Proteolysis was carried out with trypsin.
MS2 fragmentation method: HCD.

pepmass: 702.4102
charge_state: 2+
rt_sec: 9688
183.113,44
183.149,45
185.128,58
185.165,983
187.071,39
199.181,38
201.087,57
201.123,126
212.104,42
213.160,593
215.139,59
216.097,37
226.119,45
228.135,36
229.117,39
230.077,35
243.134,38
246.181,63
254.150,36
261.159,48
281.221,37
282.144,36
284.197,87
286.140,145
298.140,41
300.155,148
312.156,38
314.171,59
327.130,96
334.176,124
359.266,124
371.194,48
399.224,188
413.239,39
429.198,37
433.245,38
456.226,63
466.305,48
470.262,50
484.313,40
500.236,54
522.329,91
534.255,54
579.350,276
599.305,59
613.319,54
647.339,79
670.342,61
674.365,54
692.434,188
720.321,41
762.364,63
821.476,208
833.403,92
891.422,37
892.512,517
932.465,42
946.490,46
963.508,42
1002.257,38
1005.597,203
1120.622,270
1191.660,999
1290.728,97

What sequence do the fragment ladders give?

The neutral mass is 1402.806 Da for the 2+ precursor at m/z 702.4102.

y ions read from the C-terminal end; the starting point is water plus a proton (19.018):
y2 246.181: +227.163 = a gap (could be K + V, in either order)
y3 359.266: +113.085 = L/I
y4 522.329: +163.063 = Y
y5 579.350: +57.021 = G
y6 692.434: +113.084 = L/I
y7 821.476: +129.042 = E
y8 892.512: +71.036 = A
y9 1005.597: +113.085 = L/I
y10 1120.622: +115.025 = D
y11 1191.660: +71.038 = A
y12 1290.728: +99.068 = V
Gap between the last y ion and the whole peptide (MH+): 113.09 = L/I

Reading from the N-terminal end, the b series starts at a proton (1.007):
b2 213.160: +212.153 = a gap (could be L/I + V, in either order)
b3 284.197: +71.037 = A
b4 399.224: +115.027 = D

Partial sequence: LVADLAELGYL(227.163 Da). Leu and Ile weigh the same, so both are written L.

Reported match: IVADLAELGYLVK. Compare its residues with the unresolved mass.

The gap of 227.163 is VK, calculated 227.163.
Peptide mass: 1402.807 Da (calculated).

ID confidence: 99%
What each peak is: y11 at 1191.660; a2 at 185.165; b2 at 213.160; y8 at 892.512; y5 at 579.350; y10 at 1120.622; y7 at 821.476; y9 at 1005.597; y6 at 692.434; b4 at 399.224; int. ADL at 300.155; int. VAD at 286.140; int. DL-CO at 201.123; int. LGY at 334.176; y3 at 359.266; y12 at 1290.728; y4 at 522.329; b3 at 284.197; y2 at 246.181; int. EL-CO at 215.139; int. LAE at 314.171; int. LA at 185.128; int. AE at 201.087; int. ADLA at 371.194; int. AD at 187.071; int. DL at 229.117; int. GYLV at 433.245; int. EL at 243.134; int. DLAE at 429.198